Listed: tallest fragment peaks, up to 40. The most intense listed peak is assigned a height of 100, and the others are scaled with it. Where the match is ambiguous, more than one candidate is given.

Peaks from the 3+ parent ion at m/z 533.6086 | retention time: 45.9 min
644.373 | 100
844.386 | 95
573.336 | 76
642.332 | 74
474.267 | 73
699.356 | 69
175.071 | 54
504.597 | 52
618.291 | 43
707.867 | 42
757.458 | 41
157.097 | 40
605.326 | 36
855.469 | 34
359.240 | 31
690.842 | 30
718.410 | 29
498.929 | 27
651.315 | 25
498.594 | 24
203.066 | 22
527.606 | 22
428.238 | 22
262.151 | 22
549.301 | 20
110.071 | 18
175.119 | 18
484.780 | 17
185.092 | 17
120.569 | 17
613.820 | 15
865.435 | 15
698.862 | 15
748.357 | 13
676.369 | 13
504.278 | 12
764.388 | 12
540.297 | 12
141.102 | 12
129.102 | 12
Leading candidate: SPLEIH(+57.02)TIEDM(+15.99)IK 30%; or SPLE(+57.02)IHTIEDM(+15.99)IK 5%
Interpreted peaks, taking the likeliest candidate:
110.071: immonium H
129.102: y1-H2O
157.097: a2
185.092: b2
504.597: y12^3
527.606: parent-H2O^3
698.862: y11-H2O^2
699.356: y11-NH3^2
707.867: y11^2
764.388: y6
865.435: y7

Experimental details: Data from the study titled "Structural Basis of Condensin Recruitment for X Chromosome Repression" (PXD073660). Sample from Caenorhabditis elegans. Experimental condition: treatment: BS3 cross-linking; dose: 0.5 mM BS3; extract: in-gel trypsin digest of cross-linked bands. The protein sample was treated with trypsin for digestion. Data were collected on Orbitrap Ascend.